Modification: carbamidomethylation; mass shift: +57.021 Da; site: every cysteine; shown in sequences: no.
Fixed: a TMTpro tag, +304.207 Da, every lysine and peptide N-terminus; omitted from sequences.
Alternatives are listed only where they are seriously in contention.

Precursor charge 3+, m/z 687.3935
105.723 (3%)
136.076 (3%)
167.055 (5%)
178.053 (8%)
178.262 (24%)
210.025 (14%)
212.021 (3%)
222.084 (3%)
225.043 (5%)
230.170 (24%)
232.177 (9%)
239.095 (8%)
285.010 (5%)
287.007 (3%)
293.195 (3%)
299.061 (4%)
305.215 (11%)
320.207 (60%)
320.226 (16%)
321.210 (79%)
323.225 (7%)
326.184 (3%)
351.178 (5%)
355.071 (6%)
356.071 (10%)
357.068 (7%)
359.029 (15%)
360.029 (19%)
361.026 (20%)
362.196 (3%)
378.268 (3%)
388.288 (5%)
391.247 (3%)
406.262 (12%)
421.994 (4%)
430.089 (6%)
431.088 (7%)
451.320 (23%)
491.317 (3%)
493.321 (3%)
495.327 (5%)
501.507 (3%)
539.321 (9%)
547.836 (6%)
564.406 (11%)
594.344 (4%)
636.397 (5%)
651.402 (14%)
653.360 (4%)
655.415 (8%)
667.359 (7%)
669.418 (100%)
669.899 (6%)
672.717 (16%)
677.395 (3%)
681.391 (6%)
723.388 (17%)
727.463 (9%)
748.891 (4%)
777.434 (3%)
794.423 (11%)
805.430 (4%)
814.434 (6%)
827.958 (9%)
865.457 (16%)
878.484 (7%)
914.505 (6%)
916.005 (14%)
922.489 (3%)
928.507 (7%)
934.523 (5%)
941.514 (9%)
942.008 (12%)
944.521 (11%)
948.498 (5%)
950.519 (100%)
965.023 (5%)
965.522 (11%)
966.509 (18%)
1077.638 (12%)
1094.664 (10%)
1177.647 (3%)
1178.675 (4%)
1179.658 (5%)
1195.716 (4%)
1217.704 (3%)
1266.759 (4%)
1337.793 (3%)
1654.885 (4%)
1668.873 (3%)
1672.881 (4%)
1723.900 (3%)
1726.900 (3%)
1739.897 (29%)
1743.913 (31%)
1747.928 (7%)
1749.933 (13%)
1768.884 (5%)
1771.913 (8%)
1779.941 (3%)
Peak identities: 451.32 -> y1, 564.41 -> y2, 727.46 -> y3, 1094.66 -> y6, 547.84 -> y6 2+, 1195.72 -> y7, 1266.76 -> y8, 1337.79 -> y9, 777.43 -> y11 2+, 827.96 -> y12 2+, 406.26 -> b1, 594.34 -> b3, 723.39 -> b4, 794.42 -> b5, 865.46 -> b6, 966.51 -> b7, 667.36 -> b10 2+, 748.89 -> b11 2+, 805.43 -> b12 2+, 1077.64 -> y6-NH3, 539.32 -> y6-NH3 2+, 1178.68 -> y7-NH3, 948.50 -> b7-H2O, 378.27 -> a1, 681.39 -> prec-H2O 3+, 136.08 -> imm. Y, 305.22 -> whole tag
Peptide: TTSEAATPNRYLK (99%)
Modified residues: only the fixed ones | Precursor error: +1.3 ppm | Share of listed intensity explained: 20% | Cleavages seen: 10 of 12 | From protein: Myomesin 2 (Myom2, Q14BI5) | Measured neutral mass: 2059.159 Da | Order taken from the database: P8-R10

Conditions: In terms of species, the sample is from Mus musculus. Experimental condition: material: heart. The proteins had been digested by trypsin. Fragmentation was carried out by HCD, with Orbitrap Fusion Lumos as the instrument.